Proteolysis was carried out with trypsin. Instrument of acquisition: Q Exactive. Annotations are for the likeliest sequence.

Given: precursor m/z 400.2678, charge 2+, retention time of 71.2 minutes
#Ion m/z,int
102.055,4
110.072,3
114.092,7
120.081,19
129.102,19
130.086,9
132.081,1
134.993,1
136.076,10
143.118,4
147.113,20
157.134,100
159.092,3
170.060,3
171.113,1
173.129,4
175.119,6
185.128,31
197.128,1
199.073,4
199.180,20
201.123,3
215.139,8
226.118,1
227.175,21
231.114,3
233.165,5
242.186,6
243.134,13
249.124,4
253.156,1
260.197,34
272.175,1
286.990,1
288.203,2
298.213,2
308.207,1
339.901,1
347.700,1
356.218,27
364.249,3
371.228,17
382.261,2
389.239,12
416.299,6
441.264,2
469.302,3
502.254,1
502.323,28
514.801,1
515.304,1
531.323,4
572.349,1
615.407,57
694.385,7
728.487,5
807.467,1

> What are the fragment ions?
y1	147.113
y2	260.197
y3	389.239
y4	502.323
y5	615.407
y5^2+	308.207
y6	728.487
b2	185.128
b3	298.213
y1-18	129.102
y1-17	130.086
y2-18	242.186
y3-18	371.228
a2	157.134
int. LL-28	199.180
int. LE-28	215.139
int. LL	227.175
int. LE	243.134
int. LLE	356.218
int. LLLE	469.302
E immonium	102.055

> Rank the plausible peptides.
* ALLLELK	confident